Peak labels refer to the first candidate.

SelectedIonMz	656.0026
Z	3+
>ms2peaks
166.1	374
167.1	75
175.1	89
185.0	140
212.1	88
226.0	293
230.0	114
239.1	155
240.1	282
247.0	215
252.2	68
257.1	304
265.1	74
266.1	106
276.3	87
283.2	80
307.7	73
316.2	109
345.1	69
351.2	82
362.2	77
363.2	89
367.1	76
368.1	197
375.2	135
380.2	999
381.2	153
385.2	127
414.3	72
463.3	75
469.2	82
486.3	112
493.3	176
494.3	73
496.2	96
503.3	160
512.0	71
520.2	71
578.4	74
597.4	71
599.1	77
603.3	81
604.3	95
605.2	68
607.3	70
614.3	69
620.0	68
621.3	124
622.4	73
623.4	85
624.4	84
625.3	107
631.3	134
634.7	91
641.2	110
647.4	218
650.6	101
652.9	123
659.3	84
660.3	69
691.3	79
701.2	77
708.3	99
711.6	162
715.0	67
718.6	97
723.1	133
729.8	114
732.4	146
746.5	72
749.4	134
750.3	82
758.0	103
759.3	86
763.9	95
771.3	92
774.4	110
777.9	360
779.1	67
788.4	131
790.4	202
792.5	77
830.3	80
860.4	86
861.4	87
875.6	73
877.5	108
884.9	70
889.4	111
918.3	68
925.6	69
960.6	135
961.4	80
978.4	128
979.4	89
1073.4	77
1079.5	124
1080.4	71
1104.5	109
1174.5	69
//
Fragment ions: 283.2 -> y(2); 380.2 -> y(3); 493.3 -> y(4); 621.3 -> y(5); 749.4 -> y(6); 877.5 -> y(7); 1079.5 -> y(9); 247.0 -> b(2); 375.2 -> b(3); 503.3 -> b(4); 631.3 -> b(5); 759.3 -> b(6); 265.1 -> y(2)-H2O; 362.2 -> y(3)-H2O; 363.2 -> y(3)-NH3; 614.3 -> b(5)-NH3; 603.3 -> a(5) or y(5)-H2O; 604.3 -> y(10) 2+ or y(5)-NH3; 732.4 -> y(12) 2+ or y(6)-NH3; 860.4 -> y(14) 2+ or y(7)-NH3; 381.2 -> y(3) M+1; 494.3 -> y(4) M+1; 750.3 -> y(6) M+1; 1080.4 -> y(9) M+1
Match: VM(ox)QQQQQTTQQQLPQK(+8) (0.99)
Monoisotopic mass: 1964.9829 Da
Backbone bonds with an ion: 12 of 15
From protein: Splicing factor 3A subunit 1 (SF3A1, Q15459)
Protein positions: 116-131

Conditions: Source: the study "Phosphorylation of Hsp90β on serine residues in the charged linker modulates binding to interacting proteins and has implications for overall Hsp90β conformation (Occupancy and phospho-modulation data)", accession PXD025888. Sample origin: Homo sapiens. The experiment used Orbitrap Fusion as its mass spectrometer. The fragment scans are low resolution (about ±0.5 m/z).